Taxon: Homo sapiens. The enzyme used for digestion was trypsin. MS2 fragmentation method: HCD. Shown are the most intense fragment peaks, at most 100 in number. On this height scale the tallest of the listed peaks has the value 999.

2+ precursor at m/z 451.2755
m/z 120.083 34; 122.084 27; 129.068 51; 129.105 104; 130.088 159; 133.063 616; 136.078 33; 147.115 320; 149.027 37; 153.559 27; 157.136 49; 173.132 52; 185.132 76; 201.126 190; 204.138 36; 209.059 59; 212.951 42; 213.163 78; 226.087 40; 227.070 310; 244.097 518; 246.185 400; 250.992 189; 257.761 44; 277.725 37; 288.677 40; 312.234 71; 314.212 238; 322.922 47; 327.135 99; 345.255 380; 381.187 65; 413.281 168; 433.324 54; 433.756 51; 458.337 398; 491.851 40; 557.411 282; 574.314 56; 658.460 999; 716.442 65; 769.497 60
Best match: DQTVIVVK [99%]
Protein: Transcription factor E2F3 (E2F3, O00716)
Protein positions: 312-319
Neutral mass: 900.536 Da
Assigned peaks: 129.11 y(1)-H2O, 130.09 y(1)-NH3, 147.12 y(1), 173.13 internal TV-CO, 201.13 internal TV, 213.16 internal VI, 226.09 b(2)-H2O, 227.07 b(2)-NH3, 244.10 b(2), 246.19 y(2), 312.23 internal VIV, 314.21 internal TVI, 327.14 b(3)-H2O, 345.26 y(3), 413.28 internal TVIV, 458.34 y(4), 557.41 y(5), 658.46 y(6), 769.50 y(7)-NH3